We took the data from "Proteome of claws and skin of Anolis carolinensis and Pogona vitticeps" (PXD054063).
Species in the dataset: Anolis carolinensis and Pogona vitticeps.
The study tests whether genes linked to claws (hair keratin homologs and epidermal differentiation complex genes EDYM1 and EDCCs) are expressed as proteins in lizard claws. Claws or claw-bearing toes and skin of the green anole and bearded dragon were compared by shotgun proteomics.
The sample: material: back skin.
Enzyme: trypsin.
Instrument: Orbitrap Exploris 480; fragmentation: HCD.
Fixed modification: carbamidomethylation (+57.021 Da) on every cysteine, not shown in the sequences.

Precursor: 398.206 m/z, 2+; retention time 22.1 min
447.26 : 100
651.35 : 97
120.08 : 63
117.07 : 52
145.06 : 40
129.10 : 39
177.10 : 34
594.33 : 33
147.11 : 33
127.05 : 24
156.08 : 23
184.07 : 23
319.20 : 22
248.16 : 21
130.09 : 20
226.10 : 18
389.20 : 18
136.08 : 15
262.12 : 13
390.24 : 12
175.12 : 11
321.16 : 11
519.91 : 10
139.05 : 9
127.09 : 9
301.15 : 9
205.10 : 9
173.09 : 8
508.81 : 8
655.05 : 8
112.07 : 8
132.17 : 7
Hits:
1) GSGFGAATK: very high, 99%
Chemical formula: C34H54N10O12
Calculated mass: 794.3923 Da
Bond coverage: 7 of 8
Observed mass: 794.397 Da
Ion assignments:
447.26 : 100 = y5
651.35 : 97 = y7
120.08 : 63 = imm(F)
117.07 : 52 = a2
145.06 : 40 = b2
129.10 : 39 = y1-H2O
177.10 : 34 = int. GF-CO
594.33 : 33 = y6
147.11 : 33 = y1
127.05 : 24 = b2-H2O
156.08 : 23 = unknown
184.07 : 23 = b3-H2O
319.20 : 22 = y3
248.16 : 21 = y2
130.09 : 20 = y1-NH3
226.10 : 18 = unknown
389.20 : 18 = parent-H2O²⁺
136.08 : 15 = unknown
262.12 : 13 = int. GFG
390.24 : 12 = y4
175.12 : 11 = unknown
321.16 : 11 = unknown
519.91 : 10 = unknown
139.05 : 9 = unknown
127.09 : 9 = unknown
301.15 : 9 = int. GAAT
205.10 : 9 = int. GF
173.09 : 8 = int. AT
508.81 : 8 = unknown
655.05 : 8 = unknown
112.07 : 8 = unknown
132.17 : 7 = unknown